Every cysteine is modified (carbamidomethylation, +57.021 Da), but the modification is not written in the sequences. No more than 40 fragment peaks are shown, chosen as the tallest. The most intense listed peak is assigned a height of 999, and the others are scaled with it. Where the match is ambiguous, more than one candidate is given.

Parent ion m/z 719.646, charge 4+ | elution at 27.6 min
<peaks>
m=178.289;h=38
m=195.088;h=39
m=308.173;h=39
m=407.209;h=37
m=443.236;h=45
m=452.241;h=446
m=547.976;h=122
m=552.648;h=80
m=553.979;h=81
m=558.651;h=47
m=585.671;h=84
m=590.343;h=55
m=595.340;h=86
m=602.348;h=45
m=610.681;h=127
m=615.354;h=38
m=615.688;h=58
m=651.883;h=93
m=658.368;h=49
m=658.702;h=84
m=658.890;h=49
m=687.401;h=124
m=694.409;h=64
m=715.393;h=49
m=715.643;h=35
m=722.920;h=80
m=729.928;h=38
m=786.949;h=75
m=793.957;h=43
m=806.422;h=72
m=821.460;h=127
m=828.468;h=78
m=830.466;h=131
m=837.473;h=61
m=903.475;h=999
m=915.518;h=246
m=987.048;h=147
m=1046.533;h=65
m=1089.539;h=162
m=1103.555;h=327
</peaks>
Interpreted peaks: 407.209: y(3) +TMR; 806.422: y(7); 903.475: y(8) +P; 452.241: y(8)(2+); 1046.533: y(9) +E(me); 1103.555: y(10) +G; 195.088: b(2) +GH; 308.173: b(3) +I; 595.340: b(12)(2+); 651.883: b(13)(2+) +I; 687.401: b(14)(2+) +A; 722.920: b(15)(2+) +A; 786.949: b(16)(2+) +Q; 830.466: b(17)(2+) +S; 553.979: b(17)(3+); 915.518: b(19)(2+) +IG; 610.681: b(19)(3+); 987.048: b(20)(2+) +E(me); 658.368: b(20)(3+); 443.236: y(8)-18(2+); 821.460: b(17)-18(2+); 715.393: precursor-17(4+); 658.702: b(20)(3+) 13C; 715.643: precursor-17(4+) 13C
Likeliest peptide: GHIINKGEAIGVIAAQSIGE(me)PGTQLTMR
Match confidence: 0.40

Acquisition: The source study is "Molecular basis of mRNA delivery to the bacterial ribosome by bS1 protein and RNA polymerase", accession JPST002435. Sample origin: Escherichia coli. The sample: fraction: peptide SEC fraction 6. Proteolysis was carried out with trypsin. Recorded with HCD fragmentation (instrument: Orbitrap Fusion Lumos).